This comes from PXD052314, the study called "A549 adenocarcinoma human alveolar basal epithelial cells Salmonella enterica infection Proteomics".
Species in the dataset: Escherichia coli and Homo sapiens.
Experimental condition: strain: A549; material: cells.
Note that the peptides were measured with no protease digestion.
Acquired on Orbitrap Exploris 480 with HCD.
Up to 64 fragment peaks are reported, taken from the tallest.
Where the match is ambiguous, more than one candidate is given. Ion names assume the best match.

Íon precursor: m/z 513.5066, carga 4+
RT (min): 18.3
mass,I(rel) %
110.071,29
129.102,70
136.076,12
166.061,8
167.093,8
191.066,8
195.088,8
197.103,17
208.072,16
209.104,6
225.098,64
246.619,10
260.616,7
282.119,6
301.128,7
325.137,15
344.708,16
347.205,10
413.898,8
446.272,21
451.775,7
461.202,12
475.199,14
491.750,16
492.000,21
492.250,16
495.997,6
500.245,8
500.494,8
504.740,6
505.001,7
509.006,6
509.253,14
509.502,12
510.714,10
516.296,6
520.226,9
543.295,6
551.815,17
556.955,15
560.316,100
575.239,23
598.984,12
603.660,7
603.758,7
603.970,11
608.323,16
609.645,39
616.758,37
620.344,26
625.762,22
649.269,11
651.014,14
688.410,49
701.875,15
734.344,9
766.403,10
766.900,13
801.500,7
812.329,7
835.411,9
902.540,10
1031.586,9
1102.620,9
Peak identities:
560.316: y5
225.098: b2
688.410: y6
609.645: y16^3
616.758: b11-H2O^2
110.071: immonium H
620.344: y11^2
575.239: b10^2
625.762: b11^2
492.000: y17^4 13C
446.272: y4
197.103: a2
551.815: y10^2
492.250: y17^4 13C2
344.708: y6^2
491.750: y17^4
325.137: b6^2
701.875: y12^2
556.955: y14^3
475.199: b8^2
509.253: p-NH3^4
766.900: y13^2 13C
136.076: immonium Y
509.502: p-NH3^4 13C
649.269: b6
766.403: y13^2
510.714: b9^2
902.540: y8
347.205: y3
520.226: b5
1102.620: y10
1031.586: y9
195.088: internal-HG
167.093: internal-HG-CO
413.898: y11^3
260.616: b5^2
451.775: y8^2
801.500: y7
812.329: b7
301.128: internal-YH
516.296: y9^2
209.104: internal-HA
509.006: p-H2O^4
282.119: b3
Best hit: SHGTHEYHAETIKNVRTA
Reliability: confident
Monoisotopic mass: 2049.9980 Da
Intensity explained: 76%
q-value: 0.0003
Source protein: Pyruvate kinase PKM (PKM, P14618)
Order not fixed by the main ion series: R16-A18